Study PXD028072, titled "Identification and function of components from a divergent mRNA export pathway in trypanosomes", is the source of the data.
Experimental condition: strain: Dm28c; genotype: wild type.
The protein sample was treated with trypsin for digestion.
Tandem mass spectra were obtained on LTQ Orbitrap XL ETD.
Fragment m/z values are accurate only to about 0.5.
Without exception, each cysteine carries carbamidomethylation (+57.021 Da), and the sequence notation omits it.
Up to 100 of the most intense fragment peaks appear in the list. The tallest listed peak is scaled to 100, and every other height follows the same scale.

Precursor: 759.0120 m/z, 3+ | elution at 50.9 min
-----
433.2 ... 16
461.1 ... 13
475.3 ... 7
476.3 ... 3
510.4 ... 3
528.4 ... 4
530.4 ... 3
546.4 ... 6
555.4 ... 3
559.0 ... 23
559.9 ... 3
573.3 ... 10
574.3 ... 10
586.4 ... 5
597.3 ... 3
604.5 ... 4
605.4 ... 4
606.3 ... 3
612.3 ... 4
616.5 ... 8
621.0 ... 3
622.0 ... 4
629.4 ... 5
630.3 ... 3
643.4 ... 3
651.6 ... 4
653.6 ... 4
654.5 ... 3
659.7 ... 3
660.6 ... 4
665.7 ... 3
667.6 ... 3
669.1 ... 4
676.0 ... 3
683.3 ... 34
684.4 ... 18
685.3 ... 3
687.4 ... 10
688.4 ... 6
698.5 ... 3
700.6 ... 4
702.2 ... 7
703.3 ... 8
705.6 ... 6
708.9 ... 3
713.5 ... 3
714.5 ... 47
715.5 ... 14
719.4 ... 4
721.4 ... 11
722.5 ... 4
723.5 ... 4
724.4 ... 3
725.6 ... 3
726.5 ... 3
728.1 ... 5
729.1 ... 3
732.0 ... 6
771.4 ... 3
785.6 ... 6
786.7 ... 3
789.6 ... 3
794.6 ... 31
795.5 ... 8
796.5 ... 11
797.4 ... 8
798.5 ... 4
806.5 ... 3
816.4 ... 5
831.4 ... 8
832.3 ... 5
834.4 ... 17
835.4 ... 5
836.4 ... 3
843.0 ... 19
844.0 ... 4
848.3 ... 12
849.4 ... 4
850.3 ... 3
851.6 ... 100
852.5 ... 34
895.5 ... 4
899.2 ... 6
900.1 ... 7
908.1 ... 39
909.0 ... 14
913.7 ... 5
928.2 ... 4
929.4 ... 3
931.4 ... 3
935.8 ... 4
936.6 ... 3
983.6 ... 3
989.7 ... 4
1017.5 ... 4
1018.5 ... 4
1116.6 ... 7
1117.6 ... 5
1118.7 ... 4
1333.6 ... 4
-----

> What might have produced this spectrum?
(pyro)-QADYINCPVDGPFKPDHYR
Reliability: 98%
Other possibilities: none

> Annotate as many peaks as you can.
ion	m/z
a4	433.2
b4	461.1
y3	475.3
y3 isotope	476.3
y9++	559.0
y4-NH3	573.3
b5	574.3
y10++	616.5
y5	687.4
y12++	714.5
y13++	794.6
b7-NH3	831.4
b7-NH3 isotope	832.3
b15-H2O++	834.4
b7	848.3
b7 isotope	849.4
y14++	851.6
y15++	908.1
y9	1116.6
y9 isotope	1117.6

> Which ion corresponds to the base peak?
m/z 851.6 is identified as y14++, representing the last 14 residues (NCPVDGPFKPDHYR), charge 2+.